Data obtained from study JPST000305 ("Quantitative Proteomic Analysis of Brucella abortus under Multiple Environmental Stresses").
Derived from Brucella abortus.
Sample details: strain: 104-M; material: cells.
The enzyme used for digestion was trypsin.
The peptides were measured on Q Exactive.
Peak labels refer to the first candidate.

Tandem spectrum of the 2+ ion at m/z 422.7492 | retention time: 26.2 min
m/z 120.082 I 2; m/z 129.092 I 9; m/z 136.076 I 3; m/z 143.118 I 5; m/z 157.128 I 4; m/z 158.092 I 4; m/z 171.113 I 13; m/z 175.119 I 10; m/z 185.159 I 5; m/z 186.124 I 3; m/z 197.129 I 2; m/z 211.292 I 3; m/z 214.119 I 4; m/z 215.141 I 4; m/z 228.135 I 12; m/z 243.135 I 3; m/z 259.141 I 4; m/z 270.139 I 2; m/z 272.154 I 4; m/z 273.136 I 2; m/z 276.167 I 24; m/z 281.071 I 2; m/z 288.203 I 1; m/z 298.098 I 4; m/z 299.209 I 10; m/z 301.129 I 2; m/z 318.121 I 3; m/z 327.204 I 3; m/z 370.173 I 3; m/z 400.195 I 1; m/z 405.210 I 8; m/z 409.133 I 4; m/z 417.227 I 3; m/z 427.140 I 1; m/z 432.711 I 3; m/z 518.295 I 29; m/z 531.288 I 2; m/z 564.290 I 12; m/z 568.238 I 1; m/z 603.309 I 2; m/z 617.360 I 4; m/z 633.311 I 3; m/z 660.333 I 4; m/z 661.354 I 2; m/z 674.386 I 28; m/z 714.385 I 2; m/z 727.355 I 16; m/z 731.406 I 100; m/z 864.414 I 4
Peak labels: y7 at 731.406, y4 at 518.295, y6 at 674.386, y2 at 276.167, b2 at 171.113, b3 at 228.135, y1 at 175.119, a4 at 299.209, y3 at 405.210, a2 at 143.118, int(GGV) at 214.119, y2-NH3 at 259.141, y5 at 617.360, int(IE-CO) at 215.141, y1-NH3 at 158.092, int(IE) at 243.135, b4 at 327.204, y7-NH3 at 714.385
Proposed sequence: IGGVIETR
P(correct): 0.99
PTMs: none
Elemental formula: C36H65N11O12
Matched intensity: 70%
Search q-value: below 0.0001
From protein: ATP synthase subunit b (atpF, Q57EX8)
Protein's organism: Brucella abortus
Order taken from the database: none